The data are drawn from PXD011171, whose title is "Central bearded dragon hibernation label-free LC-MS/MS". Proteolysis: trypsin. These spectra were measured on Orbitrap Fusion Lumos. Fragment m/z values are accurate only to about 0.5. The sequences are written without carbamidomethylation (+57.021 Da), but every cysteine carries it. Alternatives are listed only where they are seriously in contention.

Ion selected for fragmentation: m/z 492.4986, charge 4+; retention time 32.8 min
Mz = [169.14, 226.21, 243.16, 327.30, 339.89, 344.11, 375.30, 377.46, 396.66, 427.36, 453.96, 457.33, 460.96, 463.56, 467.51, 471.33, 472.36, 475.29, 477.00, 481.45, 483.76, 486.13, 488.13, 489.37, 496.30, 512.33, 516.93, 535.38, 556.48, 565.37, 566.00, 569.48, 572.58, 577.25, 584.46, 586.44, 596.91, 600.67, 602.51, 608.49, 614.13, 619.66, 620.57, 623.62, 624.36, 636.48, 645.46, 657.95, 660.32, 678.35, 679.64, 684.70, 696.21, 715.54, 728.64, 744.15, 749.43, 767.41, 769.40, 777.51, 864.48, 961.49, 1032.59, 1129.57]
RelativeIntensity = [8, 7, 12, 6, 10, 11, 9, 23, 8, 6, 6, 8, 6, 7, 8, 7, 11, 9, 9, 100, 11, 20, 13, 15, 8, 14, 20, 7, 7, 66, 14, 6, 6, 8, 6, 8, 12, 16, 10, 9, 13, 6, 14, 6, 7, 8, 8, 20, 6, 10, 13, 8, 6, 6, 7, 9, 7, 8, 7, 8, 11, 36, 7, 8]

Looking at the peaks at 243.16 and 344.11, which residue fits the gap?
The difference is 100.95, which corresponds to threonine (T), residue mass 101.05.

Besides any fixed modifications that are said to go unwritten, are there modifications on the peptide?
No, nothing to report.

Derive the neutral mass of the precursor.
1965.965 Da, found by subtracting 1.00728 from the m/z and multiplying the difference by 4.

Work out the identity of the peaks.
b2-17: 226.21
b2: 243.16
b3: 344.11
y10^3: 377.46
y3-18: 457.33
y3: 475.29
y8^2: 481.45
y14^3: 486.13
precursor-18^4: 488.13
b5: 512.33
y9^2: 516.93
y10-18^2: 556.48
y10^2: 565.37
y11^2: 600.67
y12^2: 636.48
b7-18: 678.35
y14^2: 728.64
b8-18: 749.43
b8: 767.41
y6: 777.51
y7: 864.48
y8: 961.49
y9: 1032.59
y10: 1129.57

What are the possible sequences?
{"NQTPAPSAAPAPSSSKYHR": "99%"}